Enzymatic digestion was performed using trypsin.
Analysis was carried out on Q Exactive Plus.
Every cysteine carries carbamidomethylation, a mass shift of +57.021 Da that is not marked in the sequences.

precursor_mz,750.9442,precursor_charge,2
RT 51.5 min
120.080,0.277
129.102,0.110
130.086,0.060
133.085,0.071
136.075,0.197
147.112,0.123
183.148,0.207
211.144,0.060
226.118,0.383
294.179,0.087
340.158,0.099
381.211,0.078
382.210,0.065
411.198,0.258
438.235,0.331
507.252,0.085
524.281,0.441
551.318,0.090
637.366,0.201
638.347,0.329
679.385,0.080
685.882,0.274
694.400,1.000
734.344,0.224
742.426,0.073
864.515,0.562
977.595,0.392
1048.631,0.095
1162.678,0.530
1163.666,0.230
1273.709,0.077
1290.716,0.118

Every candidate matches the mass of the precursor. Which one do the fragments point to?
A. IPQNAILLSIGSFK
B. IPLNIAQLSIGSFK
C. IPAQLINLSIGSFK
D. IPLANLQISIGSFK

Choose A, IPQNAILLSIGSFK.

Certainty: 0.99
Fragment ions: y13++ = 694.40, y8 = 864.52, y11 = 1162.68, b5 = 524.28, y9 = 977.60, internal PQ = 226.12, y4 = 438.24, y6 = 638.35, imm. F = 120.08, y13-NH3++ = 685.88, internal PQNA = 411.20, a2 = 183.15, b6 = 637.37, y1 = 147.11, y12 = 1290.72, y1-H2O = 129.10, internal PQN = 340.16, y10 = 1048.63, y5 = 551.32, y2 = 294.18, b5-NH3 = 507.25, y3 = 381.21, y12-NH3 = 1273.71, precursor-NH3++ = 742.43, b2 = 211.14, y1-NH3 = 130.09